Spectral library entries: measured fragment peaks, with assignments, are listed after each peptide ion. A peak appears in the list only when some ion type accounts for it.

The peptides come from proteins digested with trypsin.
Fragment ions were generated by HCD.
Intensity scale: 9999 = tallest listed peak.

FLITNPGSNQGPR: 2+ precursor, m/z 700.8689
120.081 | 1327 [imm. F] / 187.144 | 212 [int IT-CO] / 197.128 | 207 [int IT-H2O] / 215.140 | 792 [int IT] / 216.098 | 429 [int TN]
227.175 | 169 [int LI] / 233.165 | 3498 [a(2)+] / 261.160 | 3703 [b(2)+] / 272.173 | 170 [y(2)+] / 329.197 | 197 [y(3)+]
374.244 | 301 [b(3)+] / 406.704 | 2084 [y(8)++] / 457.282 | 323 [b(4)-H2O+] / 463.725 | 202 [y(9)++] / 475.292 | 273 [b(4)+]
658.328 | 267 [y(6)+] / 715.349 | 851 [y(7)+] / 795.376 | 506 [y(8)-NH3+] / 812.402 | 9999 [y(8)+] / 908.437 | 188 [y(9)-H2O+]
909.417 | 226 [y(9)-NH3+] / 926.445 | 2676 [y(9)+] / 1027.492 | 4753 [y(10)+] / 1140.575 | 1742 [y(11)+]
P(correct): 99%

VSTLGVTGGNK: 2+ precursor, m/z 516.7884
129.102 | 2824 [y(1)-H2O+] / 131.081 | 610 [int TG-CO] / 143.118 | 920 [int LG-CO] / 147.113 | 1178 [y(1)+] / 159.077 | 890 [int TG]
159.113 | 2167 [a(2)+] / 169.097 | 676 [b(2)-H2O+] / 171.113 | 575 [int LG] / 187.108 | 1722 [b(2)+] / 187.144 | 2497 [int TL-CO]
197.129 | 711 [int TL-H2O] / 215.139 | 697 [int TL] / 261.156 | 784 [y(2)+] / 270.145 | 3811 [b(3)-H2O+] / 318.178 | 835 [y(3)+]
375.199 | 2239 [y(4)+] / 414.733 | 1053 [y(9)-H2O++] / 476.247 | 4528 [y(5)+] / 575.315 | 1565 [y(6)+] / 632.337 | 9999 [y(7)+]
745.421 | 3313 [y(8)+] / 846.468 | 2678 [y(9)+] / 933.501 | 2776 [y(10)+]
P(correct): 99%